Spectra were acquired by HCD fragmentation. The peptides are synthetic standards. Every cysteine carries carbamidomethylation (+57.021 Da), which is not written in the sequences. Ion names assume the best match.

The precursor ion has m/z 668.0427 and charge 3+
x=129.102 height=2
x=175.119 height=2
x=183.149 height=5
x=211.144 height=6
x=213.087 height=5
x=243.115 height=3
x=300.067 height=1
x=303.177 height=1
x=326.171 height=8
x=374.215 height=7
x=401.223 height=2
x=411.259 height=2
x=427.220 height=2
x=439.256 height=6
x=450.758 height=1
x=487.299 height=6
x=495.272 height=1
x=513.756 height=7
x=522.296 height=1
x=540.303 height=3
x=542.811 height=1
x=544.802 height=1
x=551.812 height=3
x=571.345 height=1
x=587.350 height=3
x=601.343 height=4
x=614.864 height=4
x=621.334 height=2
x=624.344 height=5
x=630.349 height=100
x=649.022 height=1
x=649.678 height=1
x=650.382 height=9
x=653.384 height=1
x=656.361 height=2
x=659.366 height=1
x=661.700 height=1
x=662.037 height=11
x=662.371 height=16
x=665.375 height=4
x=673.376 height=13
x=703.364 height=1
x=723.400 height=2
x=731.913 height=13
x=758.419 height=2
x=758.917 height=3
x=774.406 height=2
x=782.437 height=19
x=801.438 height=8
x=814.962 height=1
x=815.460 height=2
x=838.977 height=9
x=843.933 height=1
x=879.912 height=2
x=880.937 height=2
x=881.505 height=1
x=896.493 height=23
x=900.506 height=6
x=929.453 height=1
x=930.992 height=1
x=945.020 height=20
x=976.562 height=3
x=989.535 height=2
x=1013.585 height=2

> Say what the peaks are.
630.349	y16(3+)
896.493	y15(2+)
945.020	y16(2+)
782.437	y13(2+)
662.371	precursor-NH3(3+)
731.913	y12(2+)
673.376	y5
662.037	precursor-H2O(3+)
650.382	y11(2+)
838.977	y14(2+)
801.438	y6
326.171	b3
374.215	y3
900.506	y7
487.299	y4
211.144	b2
439.256	b4
183.149	a2
213.087	int(PD)
665.375	b12(2+)
614.864	y10(2+)
601.343	b11(2+)
551.812	b10(2+)
540.303	b5
758.917	b13(2+)+i
758.419	b13(2+)
723.400	y12-NH3(2+)
411.259	a4
175.119	y1
401.223	y6(2+)
989.535	b9
427.220	int(PDLT)
1013.585	y8
774.406	b7
815.460	b14(2+)+i
495.272	b9(2+)
303.177	y2
703.364	b6
814.962	b14(2+)
522.296	b5-H2O
450.758	y7(2+)
542.811	b10-H2O(2+)
571.345	y9(2+)

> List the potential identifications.
1) IPDLTYASKIVQWLAQR (prob. 99%)